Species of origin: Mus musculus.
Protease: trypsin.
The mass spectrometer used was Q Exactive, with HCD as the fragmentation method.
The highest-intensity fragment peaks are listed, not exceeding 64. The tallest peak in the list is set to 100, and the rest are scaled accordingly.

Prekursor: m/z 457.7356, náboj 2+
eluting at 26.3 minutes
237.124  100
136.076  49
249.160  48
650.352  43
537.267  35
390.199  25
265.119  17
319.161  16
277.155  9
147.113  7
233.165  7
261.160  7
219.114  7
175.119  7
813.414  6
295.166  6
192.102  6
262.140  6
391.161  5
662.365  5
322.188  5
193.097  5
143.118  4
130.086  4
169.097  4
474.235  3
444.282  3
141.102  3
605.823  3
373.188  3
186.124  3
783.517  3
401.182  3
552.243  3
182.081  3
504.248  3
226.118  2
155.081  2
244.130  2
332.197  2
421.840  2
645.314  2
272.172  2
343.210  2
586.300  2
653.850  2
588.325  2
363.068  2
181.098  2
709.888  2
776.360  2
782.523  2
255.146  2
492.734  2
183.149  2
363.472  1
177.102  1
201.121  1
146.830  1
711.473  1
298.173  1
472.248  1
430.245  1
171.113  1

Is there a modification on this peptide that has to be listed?
No, none.

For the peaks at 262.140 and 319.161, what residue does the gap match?
The interval measures 57.021 and matches glycine (G), residue mass 57.021.

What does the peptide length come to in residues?
8 amino acid residues.

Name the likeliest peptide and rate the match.
TYIFAGDK, 99%

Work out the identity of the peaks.
| m/z | ion |
|---|---|
| 237.124 | a2 |
| 136.076 | immonium Y |
| 249.160 | internal YI-CO |
| 650.352 | y6 |
| 537.267 | y5 |
| 390.199 | y4 |
| 265.119 | b2 |
| 319.161 | y3 |
| 277.155 | internal YI |
| 147.113 | y1 |
| 233.165 | internal IF-CO |
| 261.160 | internal IF |
| 219.114 | internal FA |
| 813.414 | y7 |
| 262.140 | y2 |
| 391.161 | internal FAGD |
| 130.086 | y1-NH3 |
| 244.130 | y2-H2O |
| 332.197 | internal IFA |